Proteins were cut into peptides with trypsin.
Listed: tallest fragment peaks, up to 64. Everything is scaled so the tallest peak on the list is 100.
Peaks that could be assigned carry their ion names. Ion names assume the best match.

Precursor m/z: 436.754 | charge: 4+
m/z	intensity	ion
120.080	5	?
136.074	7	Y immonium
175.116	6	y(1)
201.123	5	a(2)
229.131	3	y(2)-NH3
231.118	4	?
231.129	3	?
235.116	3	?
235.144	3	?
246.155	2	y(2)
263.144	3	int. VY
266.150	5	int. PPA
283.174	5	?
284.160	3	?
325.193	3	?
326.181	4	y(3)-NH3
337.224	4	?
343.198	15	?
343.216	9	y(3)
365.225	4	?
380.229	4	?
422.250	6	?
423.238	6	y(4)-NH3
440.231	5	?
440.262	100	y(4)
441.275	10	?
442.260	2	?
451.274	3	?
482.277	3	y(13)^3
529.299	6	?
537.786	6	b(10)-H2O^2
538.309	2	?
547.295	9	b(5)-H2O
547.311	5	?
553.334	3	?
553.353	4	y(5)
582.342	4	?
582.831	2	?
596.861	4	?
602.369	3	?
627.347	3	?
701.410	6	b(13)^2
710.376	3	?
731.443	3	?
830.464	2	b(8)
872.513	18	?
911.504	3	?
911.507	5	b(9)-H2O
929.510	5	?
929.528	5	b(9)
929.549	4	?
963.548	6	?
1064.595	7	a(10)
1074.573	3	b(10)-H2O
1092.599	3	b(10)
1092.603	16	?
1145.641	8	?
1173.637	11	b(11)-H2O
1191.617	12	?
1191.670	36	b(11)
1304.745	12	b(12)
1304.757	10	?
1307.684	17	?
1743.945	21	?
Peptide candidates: {"EVAKHPPAVYVLPPAR": "secure"}
Chemical formula: C82H130N22O20 | Monoisotopic mass: 1742.9832 Da | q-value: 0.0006 | Observed mass: 1742.987 Da | Residues the ladder does not order: E1-A3, K4-A8